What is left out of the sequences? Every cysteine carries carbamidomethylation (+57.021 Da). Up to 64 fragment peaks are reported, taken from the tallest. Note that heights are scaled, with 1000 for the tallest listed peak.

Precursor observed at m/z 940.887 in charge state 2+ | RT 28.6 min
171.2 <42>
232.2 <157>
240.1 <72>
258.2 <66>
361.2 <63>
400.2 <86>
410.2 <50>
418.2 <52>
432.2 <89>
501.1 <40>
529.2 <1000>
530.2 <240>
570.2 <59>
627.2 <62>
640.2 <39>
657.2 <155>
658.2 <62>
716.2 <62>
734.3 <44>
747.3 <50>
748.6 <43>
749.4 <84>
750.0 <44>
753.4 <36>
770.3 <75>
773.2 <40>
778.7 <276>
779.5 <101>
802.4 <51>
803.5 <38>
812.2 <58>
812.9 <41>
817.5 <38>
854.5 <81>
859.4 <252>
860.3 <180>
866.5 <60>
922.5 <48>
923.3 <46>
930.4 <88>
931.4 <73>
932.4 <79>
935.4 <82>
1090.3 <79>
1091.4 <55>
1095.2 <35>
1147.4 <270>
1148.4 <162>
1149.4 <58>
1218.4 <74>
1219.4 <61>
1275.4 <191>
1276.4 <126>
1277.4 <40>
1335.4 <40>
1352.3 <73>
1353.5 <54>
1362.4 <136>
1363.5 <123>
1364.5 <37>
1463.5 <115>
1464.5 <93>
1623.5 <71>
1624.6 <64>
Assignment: EQCTSGAGCCLQPAEGR
Confidence in the match: high
Not ruled out: n/a
PTMs: only the fixed ones | Monoisotopic mass: 1879.7611 Da | Bonds covered: 14 of 16 | Precursor neutral mass: 1879.759 Da | Order not shown by the fragments: E1-Q2, G16-R17
Peaks accounted for:
529.2	y5
1147.4	y10
530.2	y5+i
1275.4	y12
1148.4	y10+i
232.2	y2
657.2	y6
1362.4	y13
1276.4	y12+i
1363.5	y13+i
1463.5	y14
1464.5	y14+i
432.2	y4
930.4	y8
400.2	b3-H2O
1090.3	y9
770.3	y7
1218.4	y11
1352.3	b12
240.1	b2-H2O
1623.5	y15
258.2	b2
1624.6	y15+i
361.2	y3
658.2	y6+i
716.2	b7-H2O
1219.4	y11+i
812.2	y15^2
1091.4	y9+i
1353.5	b12+i
418.2	b3
734.3	b7
1335.4	b12-NH3
773.2	b8-H2O
501.1	b4-H2O
640.2	y6-NH3
753.4	y7-NH3

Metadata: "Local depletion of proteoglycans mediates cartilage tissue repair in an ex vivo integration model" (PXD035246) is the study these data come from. Species: Sus scrofa domesticus. Protease: trypsin. Precursors were fragmented using HCD; instrument: Orbitrap Fusion Lumos. Fragments were measured at unit resolution, so match them within 0.5 m/z.